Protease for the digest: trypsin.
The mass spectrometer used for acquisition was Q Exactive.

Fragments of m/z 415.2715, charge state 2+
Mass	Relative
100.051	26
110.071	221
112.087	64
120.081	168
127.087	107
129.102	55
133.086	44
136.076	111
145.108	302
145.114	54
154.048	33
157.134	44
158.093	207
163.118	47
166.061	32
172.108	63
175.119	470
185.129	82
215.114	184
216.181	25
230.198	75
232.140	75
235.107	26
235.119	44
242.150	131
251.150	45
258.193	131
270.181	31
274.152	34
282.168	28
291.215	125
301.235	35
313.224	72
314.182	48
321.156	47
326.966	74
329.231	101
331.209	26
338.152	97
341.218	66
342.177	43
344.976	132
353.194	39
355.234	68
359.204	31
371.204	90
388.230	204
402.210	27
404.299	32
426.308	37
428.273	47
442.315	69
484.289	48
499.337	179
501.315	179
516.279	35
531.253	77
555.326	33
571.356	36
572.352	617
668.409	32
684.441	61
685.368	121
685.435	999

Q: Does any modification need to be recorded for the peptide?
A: Yes, namely an iTRAQ 4-plex tag on the N-terminus.

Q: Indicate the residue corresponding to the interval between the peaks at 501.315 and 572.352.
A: The two peaks differ by 71.037; this matches alanine (A), residue mass 71.037.

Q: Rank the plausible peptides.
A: (itraq4)-LALGVGR [0.99]

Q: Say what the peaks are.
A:
m/z 175.119: y(1)
m/z 232.140: y(2)
m/z 331.209: y(3)
m/z 388.230: y(4)
m/z 501.315: y(5)
m/z 572.352: y(6)
m/z 258.193: b(1)
m/z 329.231: b(2)
m/z 442.315: b(3)
m/z 499.337: b(4)
m/z 158.093: y(1)-NH3
m/z 215.114: y(2)-NH3
m/z 314.182: y(3)-NH3
m/z 371.204: y(4)-NH3
m/z 484.289: y(5)-NH3
m/z 555.326: y(6)-NH3
m/z 230.198: a(1)
m/z 301.235: a(2)
m/z 157.134: internal AL-CO
m/z 185.129: internal AL
m/z 242.150: internal ALG
m/z 270.181: internal LGV
m/z 341.218: internal ALGV
m/z 112.087: imm R-NH3
m/z 145.108: tag ion

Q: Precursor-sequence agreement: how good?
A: Error -2.3 ppm vs. calculated m/z 415.2724.

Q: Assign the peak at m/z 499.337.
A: The peak at m/z 499.337 is the ion b(4), which here means the first 4 residues (LALG), charge 1+.

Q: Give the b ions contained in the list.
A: b1, b2, b3 and b4.